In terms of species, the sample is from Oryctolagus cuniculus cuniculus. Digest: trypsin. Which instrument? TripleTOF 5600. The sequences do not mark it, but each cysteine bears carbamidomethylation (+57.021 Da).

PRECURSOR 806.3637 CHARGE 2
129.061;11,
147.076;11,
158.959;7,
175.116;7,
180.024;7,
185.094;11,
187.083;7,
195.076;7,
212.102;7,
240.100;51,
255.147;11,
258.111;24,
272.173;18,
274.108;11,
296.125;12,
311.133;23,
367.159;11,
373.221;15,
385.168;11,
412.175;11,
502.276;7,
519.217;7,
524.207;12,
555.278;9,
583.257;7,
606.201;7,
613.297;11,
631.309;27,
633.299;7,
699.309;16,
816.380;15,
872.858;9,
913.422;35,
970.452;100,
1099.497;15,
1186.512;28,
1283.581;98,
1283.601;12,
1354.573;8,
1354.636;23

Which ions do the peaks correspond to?
- 175.116: y1
- 212.102: int GPG
- 240.100: b2-H2O
- 255.147: y2-NH3
- 258.111: b2
- 272.173: y2
- 311.133: b3-H2O
- 373.221: y3
- 385.168: int APSE
- 613.297: y5-H2O
- 631.309: y5
- 633.299: y12-H2O++
- 816.380: y7
- 913.422: y8
- 970.452: y9
- 1099.497: y10
- 1186.512: y11
- 1283.581: y12
- 1354.636: y13

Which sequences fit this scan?
EQAPSEGPGQEETPR - 0.99

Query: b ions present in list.
b2.